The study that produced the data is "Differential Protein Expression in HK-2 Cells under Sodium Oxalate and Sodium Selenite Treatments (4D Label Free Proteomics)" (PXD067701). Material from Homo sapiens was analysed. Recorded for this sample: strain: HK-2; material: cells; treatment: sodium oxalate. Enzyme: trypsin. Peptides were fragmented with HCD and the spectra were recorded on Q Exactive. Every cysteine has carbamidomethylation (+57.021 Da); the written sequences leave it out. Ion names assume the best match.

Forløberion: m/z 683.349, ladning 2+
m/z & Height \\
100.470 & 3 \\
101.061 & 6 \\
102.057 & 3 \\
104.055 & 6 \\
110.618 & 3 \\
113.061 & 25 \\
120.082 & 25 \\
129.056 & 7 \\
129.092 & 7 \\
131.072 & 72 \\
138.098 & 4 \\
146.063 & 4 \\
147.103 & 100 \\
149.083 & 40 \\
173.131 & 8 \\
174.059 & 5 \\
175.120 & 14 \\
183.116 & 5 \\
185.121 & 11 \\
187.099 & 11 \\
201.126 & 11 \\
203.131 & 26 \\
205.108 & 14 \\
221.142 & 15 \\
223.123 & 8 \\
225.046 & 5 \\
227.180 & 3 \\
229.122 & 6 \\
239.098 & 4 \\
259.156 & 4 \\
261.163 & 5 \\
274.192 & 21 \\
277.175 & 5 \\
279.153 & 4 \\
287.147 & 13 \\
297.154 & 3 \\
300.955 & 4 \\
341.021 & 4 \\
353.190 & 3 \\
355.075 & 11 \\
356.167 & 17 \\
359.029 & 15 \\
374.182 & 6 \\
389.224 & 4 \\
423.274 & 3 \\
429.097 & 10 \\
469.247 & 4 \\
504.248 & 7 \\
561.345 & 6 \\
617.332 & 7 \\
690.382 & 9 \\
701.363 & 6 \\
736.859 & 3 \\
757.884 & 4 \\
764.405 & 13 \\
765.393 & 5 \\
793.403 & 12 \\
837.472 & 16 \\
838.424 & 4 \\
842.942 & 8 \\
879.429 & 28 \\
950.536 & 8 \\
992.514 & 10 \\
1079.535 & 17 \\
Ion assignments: y1 (175.12); y2 (274.19); y3 (389.22); y4 (504.25); y5 (617.33); y6 (764.41); y7 (879.43); y8 (992.51); y9 (1079.54); b1 (174.06); b2 (287.15); b3 (374.18); b3-18 (356.17); b4-18 (469.25); a1 (146.06); M immonium (104.06); F immonium (120.08)
Matches:
1) [Acetyl]-MLSLDFLDDVR [near certain, 99%]
Molecular formula: C60H96N14O20S
Cleavages seen: 10 of 10
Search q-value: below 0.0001
Observed mass: 1364.683 Da
Order not shown by the fragments: none